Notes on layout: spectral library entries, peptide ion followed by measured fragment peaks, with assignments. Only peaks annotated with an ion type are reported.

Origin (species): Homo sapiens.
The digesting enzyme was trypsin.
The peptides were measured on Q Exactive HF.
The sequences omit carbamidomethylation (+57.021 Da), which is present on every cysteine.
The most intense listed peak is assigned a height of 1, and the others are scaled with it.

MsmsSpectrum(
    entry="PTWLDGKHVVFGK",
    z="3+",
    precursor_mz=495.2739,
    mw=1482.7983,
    mz=[110.0719, 120.0805, 129.1024, 130.0868, 147.1130, 159.0917, 171.1127, 186.1237, 199.1075, 204.1339, 237.1342, 343.7023, 351.2016, 436.2645, 450.2706, 549.3457, 550.3154, 634.8430, 643.3525, 686.3945, 871.5101, 986.5308],
    ab=[0.23, 0.10, 0.61, 0.19, 0.31, 0.88, 1.00, 0.10, 0.46, 0.36, 0.06, 0.11, 0.46, 0.08, 0.20, 0.08, 0.35, 0.06, 0.07, 0.20, 0.09, 0.20],
    ion=["immonium H", "immonium F", "y1-H2O", "y1-NH3", "y1", "immonium W", "a2", "y2-H2O", "b2", "y2", "HV internal", "y6 2+", "y3", "y8 2+", "y4", "y5", "y10 2+", "y11-NH3 2+", "y11 2+", "y6", "y8", "y9"]
)
Probability: 99%